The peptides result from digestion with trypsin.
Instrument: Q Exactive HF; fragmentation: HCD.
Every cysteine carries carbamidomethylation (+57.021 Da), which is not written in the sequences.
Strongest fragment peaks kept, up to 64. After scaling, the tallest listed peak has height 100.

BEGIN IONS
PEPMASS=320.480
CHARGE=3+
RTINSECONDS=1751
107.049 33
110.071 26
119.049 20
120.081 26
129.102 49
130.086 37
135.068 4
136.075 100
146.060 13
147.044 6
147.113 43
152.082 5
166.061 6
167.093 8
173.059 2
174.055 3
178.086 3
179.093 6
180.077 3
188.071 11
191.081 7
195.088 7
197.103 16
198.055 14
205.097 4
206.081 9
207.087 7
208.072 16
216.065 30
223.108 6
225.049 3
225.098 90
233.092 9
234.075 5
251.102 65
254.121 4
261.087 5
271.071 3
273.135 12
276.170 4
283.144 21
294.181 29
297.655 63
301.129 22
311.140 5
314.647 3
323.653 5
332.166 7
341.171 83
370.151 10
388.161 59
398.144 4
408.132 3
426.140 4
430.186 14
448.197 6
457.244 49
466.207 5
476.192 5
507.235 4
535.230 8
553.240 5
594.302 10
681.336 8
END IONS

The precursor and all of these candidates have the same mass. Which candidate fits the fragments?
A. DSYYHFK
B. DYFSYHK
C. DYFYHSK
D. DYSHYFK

Candidate D, DYSHYFK. Matched b and y ions by option: 4 for A, 3 for B, 3 for C and 7 for D.

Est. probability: 99%
Fragment matches:
147.11,y(1) +K
294.18,y(2) +F
457.24,y(3) +Y
594.30,y(4) +H
297.66,y(4)(2+)
681.34,y(5) +S
341.17,y(5)(2+)
129.10,y(1)-H2O
130.09,y(1)-NH3
276.17,y(2)-H2O
332.17,y(5)-H2O(2+)
261.09,b(2)-H2O
251.10,a(2)
197.10,int(SH-CO)
207.09,int(SH-H2O)
225.10,int(SH)
273.14,int(HY-CO)
283.14,int(YF-CO)
301.13,int(HY)
311.14,int(YF)
370.15,int(YSH-H2O)
388.16,int(YSH)
448.20,int(HYF)
535.23,int(SHYF)
110.07,Imm-H
120.08,Imm-F
136.08,Imm-Y